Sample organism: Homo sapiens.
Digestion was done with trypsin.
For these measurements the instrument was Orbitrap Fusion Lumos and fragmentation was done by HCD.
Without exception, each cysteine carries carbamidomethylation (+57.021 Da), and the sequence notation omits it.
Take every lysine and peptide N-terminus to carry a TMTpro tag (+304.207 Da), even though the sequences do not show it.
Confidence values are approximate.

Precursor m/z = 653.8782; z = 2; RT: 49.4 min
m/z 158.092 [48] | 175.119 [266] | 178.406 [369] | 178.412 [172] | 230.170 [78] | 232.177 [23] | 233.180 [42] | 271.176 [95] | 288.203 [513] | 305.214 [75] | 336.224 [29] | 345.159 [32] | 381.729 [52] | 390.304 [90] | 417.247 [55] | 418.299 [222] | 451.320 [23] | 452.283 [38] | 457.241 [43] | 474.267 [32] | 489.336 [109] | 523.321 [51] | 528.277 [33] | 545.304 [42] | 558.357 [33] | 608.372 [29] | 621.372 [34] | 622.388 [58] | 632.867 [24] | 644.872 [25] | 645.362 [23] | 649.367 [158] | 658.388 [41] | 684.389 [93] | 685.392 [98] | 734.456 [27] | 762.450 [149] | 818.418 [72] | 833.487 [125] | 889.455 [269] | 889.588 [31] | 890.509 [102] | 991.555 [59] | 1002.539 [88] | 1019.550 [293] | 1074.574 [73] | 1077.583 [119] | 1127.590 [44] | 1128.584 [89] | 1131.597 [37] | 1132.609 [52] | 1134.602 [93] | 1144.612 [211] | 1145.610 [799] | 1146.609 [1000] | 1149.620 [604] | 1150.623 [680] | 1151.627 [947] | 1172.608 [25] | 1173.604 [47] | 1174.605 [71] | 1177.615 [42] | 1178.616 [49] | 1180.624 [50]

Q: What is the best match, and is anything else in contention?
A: LACLAGELR
Match confidence: 0.99

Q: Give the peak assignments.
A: 158.092 is y1-NH3, 175.119 is y1, 271.176 is y2-NH3, 288.203 is y2, 305.214 is intact tag, 345.159 is ACL internal, 390.304 is a1, 417.247 is y3, 418.299 is b1, 457.241 is y4-NH3, 474.267 is y4, 489.336 is b2, 528.277 is y5-NH3, 545.304 is y5, 621.372 is a3, 644.872 is prec-H2O++, 645.362 is prec-NH3++, 649.367 is b3, 658.388 is y6, 734.456 is a4, 762.450 is b4, 818.418 is y7, 833.487 is b5, 889.455 is y8, 890.509 is b6, 991.555 is a7, 1019.550 is b7

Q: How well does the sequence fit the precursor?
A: The calculated m/z comes out at 653.8772, for an error of +1.5 ppm.

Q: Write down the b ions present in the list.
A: b1, b2, b3, b4, b5, b6 and b7.

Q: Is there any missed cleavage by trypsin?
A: The peptide contains none.

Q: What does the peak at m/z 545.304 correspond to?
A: That peak, m/z 545.304, is y5: the last 5 residues (AGELR), charge 1+.